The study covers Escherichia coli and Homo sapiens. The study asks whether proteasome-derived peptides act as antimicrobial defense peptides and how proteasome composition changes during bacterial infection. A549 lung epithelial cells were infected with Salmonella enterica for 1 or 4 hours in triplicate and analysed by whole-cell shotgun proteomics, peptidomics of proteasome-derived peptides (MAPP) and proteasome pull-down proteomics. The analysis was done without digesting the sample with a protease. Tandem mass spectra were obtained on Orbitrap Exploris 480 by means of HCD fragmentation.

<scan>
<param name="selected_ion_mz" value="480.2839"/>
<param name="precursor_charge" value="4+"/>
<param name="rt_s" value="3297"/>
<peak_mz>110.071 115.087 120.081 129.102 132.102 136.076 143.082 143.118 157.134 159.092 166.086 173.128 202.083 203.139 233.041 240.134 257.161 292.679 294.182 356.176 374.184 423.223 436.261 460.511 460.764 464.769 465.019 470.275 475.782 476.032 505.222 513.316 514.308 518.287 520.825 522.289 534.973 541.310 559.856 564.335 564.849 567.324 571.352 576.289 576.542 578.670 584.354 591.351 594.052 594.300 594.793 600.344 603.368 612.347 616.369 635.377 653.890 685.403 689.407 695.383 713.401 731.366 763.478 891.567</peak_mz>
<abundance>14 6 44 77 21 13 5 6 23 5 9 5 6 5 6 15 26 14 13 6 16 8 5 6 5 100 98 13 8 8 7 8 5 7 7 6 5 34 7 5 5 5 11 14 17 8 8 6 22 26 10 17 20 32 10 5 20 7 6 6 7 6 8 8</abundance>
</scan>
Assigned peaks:
* 166.09 = y1
* 294.18 = y2
* 423.22 = y3
* 522.29 = y4
* 635.38 = y5
* 763.48 = y6
* 891.57 = y7
* 559.86 = y9++
* 603.37 = y10++
* 653.89 = y11++
* 436.26 = y11+++
* 689.41 = y12++
* 578.67 = y15+++
* 616.37 = y16+++
* 470.28 = b4
* 541.31 = b5
* 612.35 = b6
* 713.40 = b7
* 695.38 = b7-H2O
* 157.13 = a2
* 513.32 = a5
* 584.35 = a6
* 685.40 = a7
* 475.78 = precursor-H2O++++
* 476.03 = precursor-NH3++++
* 120.08 = immonium F
Top hit: AIREAATSNLKKLVEKF (almost certain, 99%)
Modified residues: none | Theoretical neutral mass: 1917.1047 Da | Bond coverage: 14 of 16 | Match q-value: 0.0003 | Protein match: Serine/threonine-protein phosphatase 2A 65 kDa regulatory subunit A alpha isoform (PPP2R1A, P30153) | Taxon: Homo sapiens | Precursor neutral mass: 1917.106 Da | Residues whose order the peaks leave open: R3-E4, N9-L10